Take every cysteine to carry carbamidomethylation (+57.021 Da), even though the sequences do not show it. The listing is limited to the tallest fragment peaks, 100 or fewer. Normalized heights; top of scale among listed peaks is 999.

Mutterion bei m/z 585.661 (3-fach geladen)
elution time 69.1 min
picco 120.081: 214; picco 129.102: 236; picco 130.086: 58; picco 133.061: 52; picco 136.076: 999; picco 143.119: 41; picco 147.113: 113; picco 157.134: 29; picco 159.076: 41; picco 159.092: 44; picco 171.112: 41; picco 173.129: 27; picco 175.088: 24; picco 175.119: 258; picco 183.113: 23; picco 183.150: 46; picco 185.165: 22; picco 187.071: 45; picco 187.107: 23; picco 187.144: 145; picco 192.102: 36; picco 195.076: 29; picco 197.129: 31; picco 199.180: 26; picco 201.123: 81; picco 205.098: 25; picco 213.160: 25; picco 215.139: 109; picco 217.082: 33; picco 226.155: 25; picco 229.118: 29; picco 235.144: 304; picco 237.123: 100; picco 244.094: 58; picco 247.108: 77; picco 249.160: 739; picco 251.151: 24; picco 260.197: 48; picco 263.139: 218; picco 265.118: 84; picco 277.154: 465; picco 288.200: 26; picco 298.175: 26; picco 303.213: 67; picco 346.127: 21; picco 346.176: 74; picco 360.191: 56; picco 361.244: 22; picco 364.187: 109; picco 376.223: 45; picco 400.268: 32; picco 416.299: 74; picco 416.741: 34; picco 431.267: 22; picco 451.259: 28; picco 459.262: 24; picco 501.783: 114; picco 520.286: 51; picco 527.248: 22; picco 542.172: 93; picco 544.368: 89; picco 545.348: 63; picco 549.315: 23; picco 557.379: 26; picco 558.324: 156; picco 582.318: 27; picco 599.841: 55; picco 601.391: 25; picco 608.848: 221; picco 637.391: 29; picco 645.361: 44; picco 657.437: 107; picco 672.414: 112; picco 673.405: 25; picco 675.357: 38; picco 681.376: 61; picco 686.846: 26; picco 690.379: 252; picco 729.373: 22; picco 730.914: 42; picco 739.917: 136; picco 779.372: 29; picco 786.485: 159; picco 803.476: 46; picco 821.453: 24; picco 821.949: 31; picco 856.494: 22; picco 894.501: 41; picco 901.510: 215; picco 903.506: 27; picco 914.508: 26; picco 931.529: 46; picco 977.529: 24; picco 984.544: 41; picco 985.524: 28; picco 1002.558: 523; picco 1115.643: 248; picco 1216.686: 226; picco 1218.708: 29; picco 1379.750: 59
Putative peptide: IYVYTLTDEIQLKR (99%)
Monoisotopic mass: 1753.9614 Da
Intensity explained: 71%
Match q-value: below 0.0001
Assignments:
- y1, 175.119
- y2, 303.213
- y3, 416.299
- y5, 657.437
- y6, 786.485
- y7, 901.510
- y7 2+, 451.259
- y8, 1002.558
- y8 2+, 501.783
- y9, 1115.643
- y9 2+, 558.324
- y10, 1216.686
- y10 2+, 608.848
- y11, 1379.750
- y11 2+, 690.379
- y12 2+, 739.917
- y13 2+, 821.453
- b2, 277.154
- b3, 376.223
- y8-H2O, 984.544
- y8-NH3, 985.524
- y9-H2O 2+, 549.315
- y10-H2O 2+, 599.841
- y11-H2O 2+, 681.376
- y12-H2O 2+, 730.914
- a2, 249.160
- internal TL-CO, 187.144
- internal TL-H2O, 197.129
- internal TL, 215.139
- internal TD, 217.082
- internal YV-CO, 235.144
- internal YT-CO, 237.123
- internal YT-H2O, 247.108
- internal YV, 263.139
- internal YT, 265.118
- internal TDE, 346.127
- internal VYT-H2O, 346.176
- internal VYT, 364.187
- internal YVYT, 527.248
- Y immonium, 136.076
- y13 2+ isotope, 821.949

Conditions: Sampled organism(s): Dicentrarchus labrax. Recorded for this sample: material: blood serum. The digestion used trypsin. Acquisition instrument: Orbitrap Exploris 480.